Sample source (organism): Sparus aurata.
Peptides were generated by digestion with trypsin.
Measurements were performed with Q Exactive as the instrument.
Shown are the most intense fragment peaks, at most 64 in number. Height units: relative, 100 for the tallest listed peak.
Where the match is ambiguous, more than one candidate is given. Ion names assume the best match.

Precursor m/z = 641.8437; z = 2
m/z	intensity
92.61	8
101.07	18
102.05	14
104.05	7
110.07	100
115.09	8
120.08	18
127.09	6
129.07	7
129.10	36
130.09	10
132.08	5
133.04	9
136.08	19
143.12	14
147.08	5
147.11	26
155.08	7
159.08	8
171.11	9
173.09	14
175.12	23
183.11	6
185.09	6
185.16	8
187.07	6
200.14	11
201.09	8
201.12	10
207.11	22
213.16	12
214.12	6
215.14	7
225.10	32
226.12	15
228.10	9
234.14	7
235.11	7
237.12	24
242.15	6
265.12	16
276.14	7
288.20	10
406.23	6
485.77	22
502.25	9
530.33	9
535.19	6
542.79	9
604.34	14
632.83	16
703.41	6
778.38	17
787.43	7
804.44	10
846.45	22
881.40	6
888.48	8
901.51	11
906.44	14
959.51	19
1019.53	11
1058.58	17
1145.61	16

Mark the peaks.
102.05 immonium E, 110.07 immonium H, 175.12 y(1), 225.10 b(2), 288.20 y(2), 530.33 y(4), 632.83 p-H2O++, 787.43 y(7), 888.48 y(8), 959.51 y(9), 1058.58 y(10), 1145.61 y(11)

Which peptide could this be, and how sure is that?
HSVATAADLELR
Assignment confidence: confident, 99%

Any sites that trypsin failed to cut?
No site was missed.